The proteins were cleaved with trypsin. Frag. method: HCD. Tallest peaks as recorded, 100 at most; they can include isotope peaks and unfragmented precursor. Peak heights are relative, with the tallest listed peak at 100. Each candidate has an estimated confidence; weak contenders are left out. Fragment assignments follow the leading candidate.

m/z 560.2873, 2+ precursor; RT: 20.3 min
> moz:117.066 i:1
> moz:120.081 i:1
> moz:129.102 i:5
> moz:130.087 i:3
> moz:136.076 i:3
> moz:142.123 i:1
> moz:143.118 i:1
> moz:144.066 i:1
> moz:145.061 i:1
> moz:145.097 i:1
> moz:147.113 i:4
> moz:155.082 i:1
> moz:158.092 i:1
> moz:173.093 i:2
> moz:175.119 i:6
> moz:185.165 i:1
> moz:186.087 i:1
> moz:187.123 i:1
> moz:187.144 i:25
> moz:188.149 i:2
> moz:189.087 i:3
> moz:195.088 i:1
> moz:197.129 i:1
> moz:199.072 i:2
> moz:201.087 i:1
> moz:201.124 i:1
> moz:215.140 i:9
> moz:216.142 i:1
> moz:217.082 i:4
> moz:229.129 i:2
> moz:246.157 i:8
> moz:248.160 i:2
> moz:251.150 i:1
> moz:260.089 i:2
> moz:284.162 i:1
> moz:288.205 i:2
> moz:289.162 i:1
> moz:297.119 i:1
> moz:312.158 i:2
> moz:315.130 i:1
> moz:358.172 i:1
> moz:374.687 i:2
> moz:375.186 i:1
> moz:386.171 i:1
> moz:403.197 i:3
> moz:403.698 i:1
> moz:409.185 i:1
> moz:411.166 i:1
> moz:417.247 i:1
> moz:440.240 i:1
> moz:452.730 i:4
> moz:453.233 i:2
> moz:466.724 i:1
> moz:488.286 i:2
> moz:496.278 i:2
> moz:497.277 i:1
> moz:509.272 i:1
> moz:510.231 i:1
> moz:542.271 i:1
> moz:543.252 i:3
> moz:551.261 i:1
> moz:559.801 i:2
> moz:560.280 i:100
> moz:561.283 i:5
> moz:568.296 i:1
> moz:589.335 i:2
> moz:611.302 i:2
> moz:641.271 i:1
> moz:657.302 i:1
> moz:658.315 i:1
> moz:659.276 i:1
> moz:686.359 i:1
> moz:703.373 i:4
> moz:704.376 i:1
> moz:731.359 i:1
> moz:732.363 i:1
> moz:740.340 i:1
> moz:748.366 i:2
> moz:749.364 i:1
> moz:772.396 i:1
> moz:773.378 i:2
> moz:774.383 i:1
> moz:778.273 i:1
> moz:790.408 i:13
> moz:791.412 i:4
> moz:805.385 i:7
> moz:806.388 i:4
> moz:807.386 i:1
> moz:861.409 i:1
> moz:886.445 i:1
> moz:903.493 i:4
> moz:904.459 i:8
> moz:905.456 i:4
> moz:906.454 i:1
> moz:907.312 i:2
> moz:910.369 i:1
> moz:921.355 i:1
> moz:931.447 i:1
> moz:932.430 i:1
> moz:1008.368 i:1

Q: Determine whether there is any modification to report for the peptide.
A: Nope.

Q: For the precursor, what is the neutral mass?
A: Taking the proton mass 1.00728 off the m/z and then multiplying by 2 gives 1118.560 Da.

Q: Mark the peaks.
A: y1-NH3 (158.092), y1 (175.119), a2 (189.087), b2-H2O (199.072), b2 (217.082), y2 (288.205), b3-H2O (312.158), y3 (417.247), y4 (488.286), y5 (589.335), y6-NH3 (686.359), y6 (703.373), y6 isotope (704.376), y7-H2O (772.396), y7-NH3 (773.378), y7-NH3 isotope (774.383), y7 (790.408), y7 isotope (791.412), y8 (903.493)

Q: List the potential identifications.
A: DTLSNTAEIR
Certainty: secure
Also possible: -

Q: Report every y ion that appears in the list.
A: y1, y2, y3, y4, y5, y6, y7 and y8.

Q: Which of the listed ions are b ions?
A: b2.

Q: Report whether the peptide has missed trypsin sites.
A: No missed sites.

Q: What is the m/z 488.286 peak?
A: Peak at m/z 488.286, assigned y4: the last 4 residues (AEIR), charge 1+.